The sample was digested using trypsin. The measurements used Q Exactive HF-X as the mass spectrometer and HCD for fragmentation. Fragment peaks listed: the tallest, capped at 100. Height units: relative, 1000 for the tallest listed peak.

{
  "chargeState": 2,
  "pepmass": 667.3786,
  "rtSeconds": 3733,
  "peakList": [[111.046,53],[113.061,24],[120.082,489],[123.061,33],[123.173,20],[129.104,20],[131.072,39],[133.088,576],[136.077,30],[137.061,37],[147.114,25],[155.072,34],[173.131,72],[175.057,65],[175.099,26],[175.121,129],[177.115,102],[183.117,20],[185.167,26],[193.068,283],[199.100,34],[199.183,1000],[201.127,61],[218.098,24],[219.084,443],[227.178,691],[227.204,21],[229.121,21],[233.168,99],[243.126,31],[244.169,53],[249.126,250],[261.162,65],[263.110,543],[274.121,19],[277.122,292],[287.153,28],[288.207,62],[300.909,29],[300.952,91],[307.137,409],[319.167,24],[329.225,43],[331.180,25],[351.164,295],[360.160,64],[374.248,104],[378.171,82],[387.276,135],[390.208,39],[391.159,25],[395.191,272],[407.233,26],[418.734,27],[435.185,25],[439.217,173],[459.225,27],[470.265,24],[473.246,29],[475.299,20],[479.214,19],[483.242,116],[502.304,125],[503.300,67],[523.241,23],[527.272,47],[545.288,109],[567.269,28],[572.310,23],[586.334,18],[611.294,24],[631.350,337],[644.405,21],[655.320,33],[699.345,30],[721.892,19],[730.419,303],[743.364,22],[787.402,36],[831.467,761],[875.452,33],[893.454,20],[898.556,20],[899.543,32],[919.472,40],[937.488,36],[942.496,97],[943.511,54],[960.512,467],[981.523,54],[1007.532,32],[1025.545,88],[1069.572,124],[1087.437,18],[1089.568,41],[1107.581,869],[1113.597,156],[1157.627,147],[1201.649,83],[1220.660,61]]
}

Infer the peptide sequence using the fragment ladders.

For precursor m/z 667.3786 and charge 2+: neutral mass 1332.743 Da.

y series, read from the C-terminus, starting from water plus a proton (19.018):
y1 175.121: +156.103 = R
y2 288.207: +113.086 = L/I
y3 387.276: +99.069 = V
y4 502.304: +115.028 = D
y5 631.350: +129.046 = E
y6 730.419: +99.069 = V
y7 831.467: +101.048 = T
y8 960.512: +129.045 = E
y9 1107.581: +147.069 = F
y10 1220.660: +113.079 = L/I
Last y -> MH+ (whole peptide): 113.09 = L/I

The b-ion series, read from the N-terminus, with a start of 1.007 (one proton):
b2 227.178: +226.171 = a mass that would fit L/I + L/I
b3 374.248: +147.070 = F

The peptide assignment is LLFETVEDVLR, for which the calculated mass is 1332.729 Da. Caveat: nothing in these steps tells L from I.

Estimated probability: 99%
Peak identities: imm F at 120.082, int. TV-CO at 173.131, y_1 at 175.121, int. TV-H2O at 183.117, a_2 at 199.183, int. TV at 201.127, b_2 at 227.178, int. VE at 229.121, int. LF-CO at 233.168, int. FE-CO at 249.126, int. LF at 261.162, int. FE at 277.122, y_2 at 288.207, int. FET-H2O at 360.160, b_3 at 374.248, int. FET at 378.171, y_3 at 387.276, int. LFE at 390.208, y_7-H2O(2+) at 407.233, y_4 at 502.304, y_9-H2O(2+) at 545.288, b_5-H2O at 586.334, y_5 at 631.350, y_6 at 730.419, y_7 at 831.467, y_8-H2O at 942.496, y_8 at 960.512, y_9-H2O at 1089.568, y_9 at 1107.581, y_10 at 1220.660